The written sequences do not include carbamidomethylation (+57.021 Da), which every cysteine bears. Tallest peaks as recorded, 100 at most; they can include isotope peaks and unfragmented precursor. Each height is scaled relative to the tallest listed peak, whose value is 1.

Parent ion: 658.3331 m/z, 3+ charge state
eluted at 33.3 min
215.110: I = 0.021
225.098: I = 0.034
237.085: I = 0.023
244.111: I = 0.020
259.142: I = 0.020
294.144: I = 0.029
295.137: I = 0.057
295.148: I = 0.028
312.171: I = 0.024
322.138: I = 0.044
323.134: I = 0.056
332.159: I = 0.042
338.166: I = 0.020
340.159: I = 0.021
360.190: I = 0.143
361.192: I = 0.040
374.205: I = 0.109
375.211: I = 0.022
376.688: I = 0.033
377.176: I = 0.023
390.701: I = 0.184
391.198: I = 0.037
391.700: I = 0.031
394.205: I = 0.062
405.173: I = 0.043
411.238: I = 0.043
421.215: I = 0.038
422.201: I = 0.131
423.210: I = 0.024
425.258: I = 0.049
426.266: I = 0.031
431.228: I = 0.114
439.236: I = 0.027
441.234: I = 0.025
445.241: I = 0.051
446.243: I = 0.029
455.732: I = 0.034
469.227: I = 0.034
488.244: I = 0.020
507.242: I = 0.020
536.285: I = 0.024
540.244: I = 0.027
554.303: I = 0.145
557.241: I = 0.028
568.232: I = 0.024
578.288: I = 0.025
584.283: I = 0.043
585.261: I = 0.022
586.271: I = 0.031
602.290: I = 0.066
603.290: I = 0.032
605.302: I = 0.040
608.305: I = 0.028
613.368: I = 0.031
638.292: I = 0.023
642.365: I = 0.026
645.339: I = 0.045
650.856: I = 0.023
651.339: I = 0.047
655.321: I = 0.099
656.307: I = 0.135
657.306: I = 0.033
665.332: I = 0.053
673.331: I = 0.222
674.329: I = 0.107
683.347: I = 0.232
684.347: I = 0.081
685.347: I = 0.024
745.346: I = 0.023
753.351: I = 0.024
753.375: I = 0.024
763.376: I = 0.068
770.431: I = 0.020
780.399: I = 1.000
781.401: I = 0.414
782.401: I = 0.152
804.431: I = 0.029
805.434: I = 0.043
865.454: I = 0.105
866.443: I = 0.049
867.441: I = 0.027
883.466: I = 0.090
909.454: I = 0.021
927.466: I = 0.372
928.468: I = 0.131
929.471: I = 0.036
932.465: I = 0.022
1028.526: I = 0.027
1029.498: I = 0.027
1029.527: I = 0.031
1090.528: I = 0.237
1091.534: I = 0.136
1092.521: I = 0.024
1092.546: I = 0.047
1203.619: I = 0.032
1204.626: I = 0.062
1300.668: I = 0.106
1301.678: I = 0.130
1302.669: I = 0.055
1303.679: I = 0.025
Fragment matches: 215.110 is a2 | 225.098 is b2-H2O | 312.171 is a3 | 323.134 is b3-NH3 | 332.159 is internal YAP | 340.159 is b3 | 360.190 is internal PVY | 361.192 is internal PVY 13C | 374.205 is internal PLY | 375.211 is internal PLY 13C | 390.701 is y6(2+) | 421.215 is b4-H2O | 422.201 is b4-NH3 | 425.258 is y3 | 431.228 is internal PVYA | 439.236 is b4 | 445.241 is internal YAPL | 446.243 is internal YAPL 13C | 469.227 is internal PEEL | 536.285 is y4-H2O | 554.303 is y4 | 584.283 is b5-H2O | 585.261 is b5-NH3 | 602.290 is b5 | 603.290 is b5 13C | 645.339 is a6 | 655.321 is b6-H2O | 656.307 is b6-NH3 | 657.306 is b6-NH3 13C | 665.332 is y5-H2O | 673.331 is b6 | 674.329 is b6 13C | 683.347 is y5 | 684.347 is y5 13C | 685.347 is y5 13C2 | 753.351 is b7-NH3 | 763.376 is y6-NH3 | 780.399 is y6 | 781.401 is y6 13C | 782.401 is y6 13C2 | 865.454 is b8-H2O | 866.443 is b8-NH3 | 867.441 is b8-NH3 13C | 883.466 is b8 | 909.454 is y7-H2O | 927.466 is y7 | 928.468 is y7 13C | 929.471 is y7 13C2 | 1028.526 is b9-H2O | 1029.498 is b9-NH3 | 1029.527 is b9-H2O 13C | 1090.528 is y8 | 1091.534 is y8 13C | 1092.546 is y8 13C2 | 1203.619 is y9 | 1300.668 is y10 | 1301.678 is y10 13C
First choice: QNPVYAPLYFPEELHR
Estimated confidence: secure, 99%
Other contenders: nothing close
PTMs: none | Formula: C93H133N23O25 | Calculated monoisotopic mass: 1971.9843 Da | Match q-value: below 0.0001 | Protein's organism: Mus musculus | Measured neutral mass: 1971.977 Da | Order not shown by the fragments: Q1-P3, L14-R16

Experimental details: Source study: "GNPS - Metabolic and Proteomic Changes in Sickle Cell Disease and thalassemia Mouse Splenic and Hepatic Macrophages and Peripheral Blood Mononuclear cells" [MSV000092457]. The biological source of the sample is Mus musculus. The sample: material: spleen macrophages; health: beta-thalassemia; genotype: Hbbth3/+ (heterozygous beta1/beta2 globin deletion). Proteolytic enzyme: trypsin. Source instrument: timsTOF Pro 2.